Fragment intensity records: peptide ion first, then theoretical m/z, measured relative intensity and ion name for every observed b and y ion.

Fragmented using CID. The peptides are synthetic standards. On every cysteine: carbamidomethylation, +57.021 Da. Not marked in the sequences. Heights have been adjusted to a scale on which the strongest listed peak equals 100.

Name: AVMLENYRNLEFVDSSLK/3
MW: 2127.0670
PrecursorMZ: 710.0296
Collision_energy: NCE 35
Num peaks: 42
260.197 1 y2+
275.148 1 y5++
302.153 4 b3+
324.682 1 y6++
347.229 1 y3+
398.216 4 y7++
415.237 3 b4+
434.261 4 y4+
462.737 1 y8++
489.247 3 b8++
519.279 1 y9++
544.280 4 b5+
546.269 9 b9++
549.288 13 y5+
576.301 1 y10++
602.811 19 b10++
648.356 22 y6+
658.323 7 b6+
667.332 53 b11++
735.883 7 y12++
740.866 21 b12++
790.401 11 b13++
792.904 20 y13++
795.425 46 y7+
821.386 3 b7+
847.914 2 b14++
857.426 40 y14++
891.430 4 b15++
913.968 48 y15++
924.467 25 y8+
934.946 5 b16++
977.487 2 b8+
979.488 100 y16++
991.488 4 b17++
1029.022 1 y17++
1037.551 1 y9+
1091.530 4 b9+
1151.594 2 y10+
1204.614 2 b10+
1333.657 2 b11+
1480.725 1 b12+
1579.794 1 b13+

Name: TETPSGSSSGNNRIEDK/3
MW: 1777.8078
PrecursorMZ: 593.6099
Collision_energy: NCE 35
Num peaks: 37
196.095 1 y3++
231.098 13 b2+
262.140 2 y2+
330.687 1 y5++
332.145 9 b3+
387.709 1 y6++
391.182 1 y3+
429.198 1 b4+
444.730 1 y7++
473.241 1 y8++
504.266 1 y4+
516.230 1 b5+
560.273 1 y10++
573.251 4 b6+
603.789 1 y11++
632.300 3 y12++
638.282 1 b13++
660.284 1 b7+
660.367 1 y5+
675.816 9 y13++
724.342 93 y14++
747.316 1 b8+
759.345 1 b15++
774.866 100 y15++
816.858 1 b16++
834.348 1 b9+
839.387 1 y16++
888.453 1 y7+
891.369 1 b10+
945.475 1 y8+
1005.412 1 b11+
1032.507 1 y9+
1119.455 1 b12+
1119.539 1 y10+
1206.571 1 y11+
1263.592 1 y12+
1350.624 1 y13+

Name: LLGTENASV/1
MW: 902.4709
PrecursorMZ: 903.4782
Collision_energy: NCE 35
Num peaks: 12
276.155 1 y3+
284.197 1 b3+
385.245 4 b4+
390.198 3 y4+
514.287 15 b5+
519.241 7 y5+
620.289 11 y6+
628.330 24 b6+
677.310 46 y7+
699.367 100 b7+
786.399 65 b8+
790.394 8 y8+

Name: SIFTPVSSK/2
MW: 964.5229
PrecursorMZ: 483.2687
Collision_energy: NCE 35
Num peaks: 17
147.113 1 y1+
201.123 23 b2+
234.145 1 y2+
259.153 1 y5++
321.177 1 y3+
348.192 5 b3+
383.211 7 y7++
420.245 1 y4+
439.753 1 y8++
449.239 4 b4+
517.298 7 y5+
546.292 1 b5+
618.346 10 y6+
645.361 1 b6+
732.393 1 b7+
765.414 100 y7+
819.425 1 b8+

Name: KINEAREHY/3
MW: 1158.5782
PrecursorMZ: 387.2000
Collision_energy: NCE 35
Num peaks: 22
182.081 19 y1+
242.186 1 b2+
243.140 1 b4++
278.658 1 b5++
302.646 1 y4++
319.140 2 y2+
338.164 100 y5++
356.229 1 b3+
356.709 2 b6++
421.230 2 b7++
448.183 2 y3+
459.707 27 y7++
485.272 13 b4+
489.759 45 b8++
516.249 69 y8++
556.309 1 b5+
604.284 1 y4+
675.321 1 y5+
712.410 1 b6+
804.363 1 y6+
841.453 1 b7+
918.406 1 y7+